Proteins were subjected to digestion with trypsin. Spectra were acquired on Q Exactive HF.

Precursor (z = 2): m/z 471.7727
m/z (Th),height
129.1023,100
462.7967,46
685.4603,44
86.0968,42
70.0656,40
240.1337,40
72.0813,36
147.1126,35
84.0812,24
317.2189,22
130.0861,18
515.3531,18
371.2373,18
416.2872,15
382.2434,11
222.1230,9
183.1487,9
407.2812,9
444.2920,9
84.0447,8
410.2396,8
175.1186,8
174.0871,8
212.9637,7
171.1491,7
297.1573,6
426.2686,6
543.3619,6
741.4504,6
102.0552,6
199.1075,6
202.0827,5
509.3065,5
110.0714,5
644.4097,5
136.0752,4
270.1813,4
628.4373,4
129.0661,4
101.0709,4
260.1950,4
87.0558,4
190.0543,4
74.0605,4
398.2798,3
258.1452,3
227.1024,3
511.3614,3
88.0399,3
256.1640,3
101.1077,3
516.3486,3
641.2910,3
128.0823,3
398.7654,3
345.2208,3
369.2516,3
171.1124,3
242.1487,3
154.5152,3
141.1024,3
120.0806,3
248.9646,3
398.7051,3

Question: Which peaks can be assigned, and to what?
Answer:
175.1186  y1 +R
345.2208  y3 +IG
444.2920  y4 +V
543.3619  y5 +V
644.4097  y6 +T
741.4504  y7 +P
371.2373  y7(2+)
202.0827  b2 +NS
87.0558  a1
174.0871  a2
270.1813  VIG internal
369.2516  VVIG internal
70.0656  P immonium
72.0813  V immonium
74.0605  T immonium
86.0968  L/I immonium

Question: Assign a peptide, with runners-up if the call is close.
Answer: NSPTVVIGR (firm)

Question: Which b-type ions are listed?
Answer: b2.

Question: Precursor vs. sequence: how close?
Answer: Referenced to the computed m/z of 471.7720, the error is +1.5 ppm.

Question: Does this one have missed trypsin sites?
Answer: Missed sites: 0.